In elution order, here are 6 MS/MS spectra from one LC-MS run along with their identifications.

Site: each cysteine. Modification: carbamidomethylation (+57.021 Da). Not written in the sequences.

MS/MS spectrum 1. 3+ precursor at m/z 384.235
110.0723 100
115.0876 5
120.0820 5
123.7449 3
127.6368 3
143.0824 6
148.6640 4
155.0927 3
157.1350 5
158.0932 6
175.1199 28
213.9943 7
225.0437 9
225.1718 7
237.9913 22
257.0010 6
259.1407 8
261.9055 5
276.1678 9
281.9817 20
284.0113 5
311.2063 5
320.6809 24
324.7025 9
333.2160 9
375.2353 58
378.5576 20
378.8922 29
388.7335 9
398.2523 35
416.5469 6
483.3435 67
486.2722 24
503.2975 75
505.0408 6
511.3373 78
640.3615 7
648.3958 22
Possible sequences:
1) RLAGLHQVTR (99%)
Marked peaks: 110.0723: imm(H) | 158.0932: y1-NH3 | 175.1199: y1 | 259.1407: y2-NH3 | 276.1678: y2 | 320.6809: y5++ | 324.7025: b6++ | 375.2353: y3 | 378.5576: precursor-NH3+++ | 388.7335: b7++ | 398.2523: b4 | 483.3435: a5 | 486.2722: y4-NH3 | 503.2975: y4 | 511.3373: b5 | 640.3615: y5 | 648.3958: b6

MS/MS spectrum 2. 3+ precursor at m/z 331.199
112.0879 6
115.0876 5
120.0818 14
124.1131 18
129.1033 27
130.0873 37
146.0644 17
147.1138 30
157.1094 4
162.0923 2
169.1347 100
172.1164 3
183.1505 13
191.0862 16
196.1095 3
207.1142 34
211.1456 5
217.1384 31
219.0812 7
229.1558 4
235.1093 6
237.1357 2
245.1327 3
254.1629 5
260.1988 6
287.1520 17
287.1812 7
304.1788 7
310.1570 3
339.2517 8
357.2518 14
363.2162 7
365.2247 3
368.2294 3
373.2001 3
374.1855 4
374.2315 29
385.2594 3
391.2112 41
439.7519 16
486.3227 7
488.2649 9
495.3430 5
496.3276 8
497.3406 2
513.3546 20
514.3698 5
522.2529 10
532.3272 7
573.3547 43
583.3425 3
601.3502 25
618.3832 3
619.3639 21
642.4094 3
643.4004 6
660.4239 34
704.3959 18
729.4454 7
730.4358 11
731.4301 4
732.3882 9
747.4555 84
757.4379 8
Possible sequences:
1) LMSFRPIK (99%)
Marked peaks: 112.0879: imm(R-NH3) | 120.0818: imm(F) | 129.1033: y1-H2O | 130.0873: y1-NH3 | 147.1138: y1 | 217.1384: a2 | 245.1327: b2 | 260.1988: y2 | 357.2518: y3 | 365.2247: y6-H2O++ | 373.2001: internal SFR-H2O | 374.2315: y6++ | 391.2112: internal SFR | 439.7519: y7++ | 488.2649: internal SFRP | 495.3430: y4-H2O | 496.3276: y4-NH3 | 513.3546: y4 | 522.2529: internal MSFR | 643.4004: y5-NH3 | 660.4239: y5 | 704.3959: a6 | 729.4454: y6-H2O | 730.4358: y6-NH3 | 732.3882: b6 | 747.4555: y6

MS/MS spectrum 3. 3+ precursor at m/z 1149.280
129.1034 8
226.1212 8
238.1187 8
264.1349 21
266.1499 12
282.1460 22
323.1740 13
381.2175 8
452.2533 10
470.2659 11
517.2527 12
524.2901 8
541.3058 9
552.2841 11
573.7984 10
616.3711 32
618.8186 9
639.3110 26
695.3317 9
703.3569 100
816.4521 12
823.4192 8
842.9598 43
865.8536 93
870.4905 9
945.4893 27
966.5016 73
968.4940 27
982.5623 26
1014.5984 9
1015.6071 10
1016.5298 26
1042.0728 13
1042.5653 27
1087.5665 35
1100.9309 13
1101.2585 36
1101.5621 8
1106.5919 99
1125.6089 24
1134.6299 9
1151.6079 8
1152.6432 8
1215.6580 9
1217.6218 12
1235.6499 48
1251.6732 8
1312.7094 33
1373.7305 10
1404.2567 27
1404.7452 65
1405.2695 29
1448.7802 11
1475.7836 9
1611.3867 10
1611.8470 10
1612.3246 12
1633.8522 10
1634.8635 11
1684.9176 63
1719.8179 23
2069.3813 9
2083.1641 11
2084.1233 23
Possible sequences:
1) GAPPAGTSPSPGTTLAPTTVPITSAKAAELPPGNYR (90%)
Marked peaks: 226.1212: b3 | 264.1349: internal PSP-H2O | 282.1460: internal PSP | 323.1740: b4 | 470.2659: internal PGTTL | 524.2901: a7 | 541.3058: internal PGTTLA | 552.2841: b7 | 639.3110: b8 | 703.3569: y6 | 816.4521: y7 | 842.9598: y16++ | 945.4893: y8 | 1016.5298: y9 | 1042.0728: y20++ | 1042.5653: y20++ M+1 | 1087.5665: y10 | 1106.5919: y34+++ | 1125.6089: y22-NH3++ | 1215.6580: y11 | 1373.7305: y13 | 1404.2567: y28++ | 1684.9176: y16 | 2083.1641: y20

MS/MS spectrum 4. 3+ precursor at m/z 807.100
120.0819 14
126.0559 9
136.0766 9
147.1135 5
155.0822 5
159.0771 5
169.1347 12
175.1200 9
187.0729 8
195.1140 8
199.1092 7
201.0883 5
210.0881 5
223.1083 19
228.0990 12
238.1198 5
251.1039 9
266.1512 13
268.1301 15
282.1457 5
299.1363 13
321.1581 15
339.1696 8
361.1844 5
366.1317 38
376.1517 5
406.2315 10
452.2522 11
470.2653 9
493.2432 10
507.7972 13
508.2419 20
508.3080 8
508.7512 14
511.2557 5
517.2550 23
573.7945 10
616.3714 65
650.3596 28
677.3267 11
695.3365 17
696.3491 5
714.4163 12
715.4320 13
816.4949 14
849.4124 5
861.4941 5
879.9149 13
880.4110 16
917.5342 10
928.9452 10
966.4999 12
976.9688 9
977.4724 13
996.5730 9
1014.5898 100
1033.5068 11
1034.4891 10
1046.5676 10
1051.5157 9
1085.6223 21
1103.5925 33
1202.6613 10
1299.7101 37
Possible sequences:
1) (ac)-GAPPAGTSPSPGTTLAPTTVPITSAK (90%)
Marked peaks: 147.1135: y1 | 266.1512: internal APP | 268.1301: b3 | 282.1457: internal PSP | 339.1696: internal PSPG | 406.2315: y4 | 470.2653: internal PGTTL | 493.2432: b6 | 507.7972: y10++ | 511.2557: internal PPAGTS | 616.3714: y6 | 715.4320: y7 | 917.5342: y9 | 996.5730: y10-H2O | 1014.5898: y10 | 1085.6223: y11

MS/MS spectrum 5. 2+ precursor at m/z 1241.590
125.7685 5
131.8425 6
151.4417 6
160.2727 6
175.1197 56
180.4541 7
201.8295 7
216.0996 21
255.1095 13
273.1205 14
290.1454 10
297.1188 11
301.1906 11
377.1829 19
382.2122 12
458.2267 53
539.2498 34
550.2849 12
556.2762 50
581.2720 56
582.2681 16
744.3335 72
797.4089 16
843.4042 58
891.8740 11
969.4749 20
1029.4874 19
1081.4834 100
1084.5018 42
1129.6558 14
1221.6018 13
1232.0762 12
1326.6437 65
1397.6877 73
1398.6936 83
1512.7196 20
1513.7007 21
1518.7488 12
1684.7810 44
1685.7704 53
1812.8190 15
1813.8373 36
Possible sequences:
1) (ac)-GNTIEIQGDDAPSLWVYGFSDR (99%)
Marked peaks: 175.1197: y1 | 216.0996: internal NT | 273.1205: y2-NH3 | 290.1454: y2 | 297.1188: b3-H2O | 377.1829: y3 | 458.2267: internal NTIE | 539.2498: b5-H2O | 581.2720: y5 | 744.3335: y6 | 843.4042: y7 | 1029.4874: y8 | 1084.5018: y19++ | 1326.6437: y11 | 1397.6877: y12 | 1398.6936: y12 M+1 | 1512.7196: y13 | 1684.7810: y15 | 1685.7704: y15 M+1 | 1812.8190: y16

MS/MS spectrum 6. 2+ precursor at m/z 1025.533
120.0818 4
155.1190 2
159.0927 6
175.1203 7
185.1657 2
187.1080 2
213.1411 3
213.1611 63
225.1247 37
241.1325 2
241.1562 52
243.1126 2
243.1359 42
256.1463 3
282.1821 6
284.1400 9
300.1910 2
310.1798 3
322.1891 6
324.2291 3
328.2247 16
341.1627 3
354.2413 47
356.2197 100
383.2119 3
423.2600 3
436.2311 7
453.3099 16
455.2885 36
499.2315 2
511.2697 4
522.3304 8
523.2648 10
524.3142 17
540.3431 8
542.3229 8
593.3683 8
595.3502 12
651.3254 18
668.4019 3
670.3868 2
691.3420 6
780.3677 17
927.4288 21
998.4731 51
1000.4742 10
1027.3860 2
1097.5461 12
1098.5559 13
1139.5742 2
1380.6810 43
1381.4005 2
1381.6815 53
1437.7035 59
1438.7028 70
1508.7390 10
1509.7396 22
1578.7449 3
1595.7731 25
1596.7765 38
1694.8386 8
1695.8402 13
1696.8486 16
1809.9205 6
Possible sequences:
1) (ac)-SIIVSAGPWVAFEQSNFR (99%)
Marked peaks: 120.0818: imm(F) | 159.0927: imm(W) | 175.1203: y1 | 185.1657: internal IV-CO | 187.1080: internal VS | 213.1611: internal IV | 225.1247: b2-H2O | 243.1359: b2 | 256.1463: internal PW-CO | 284.1400: internal PW | 322.1891: y2 | 328.2247: a3 | 341.1627: internal GPW | 356.2197: b3 | 383.2119: internal PWV | 436.2311: y3 | 455.2885: b4 | 523.2648: y4 | 524.3142: b5-H2O | 542.3229: b5 | 595.3502: b6-H2O | 651.3254: y5 | 670.3868: b7 | 780.3677: y6 | 927.4288: y7 | 998.4731: y8 | 1097.5461: y9 | 1098.5559: y9 M+1 | 1380.6810: y11 | 1381.6815: y11 M+1 | 1437.7035: y12 | 1438.7028: y12 M+1 | 1508.7390: y13 | 1578.7449: y14-NH3 | 1595.7731: y14 | 1596.7765: y14 M+1 | 1694.8386: y15 | 1695.8402: y15 M+1 | 1696.8486: y15 M+2

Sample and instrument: Source species: Homo sapiens. Proteolysis: trypsin. Fragmentation was done with HCD.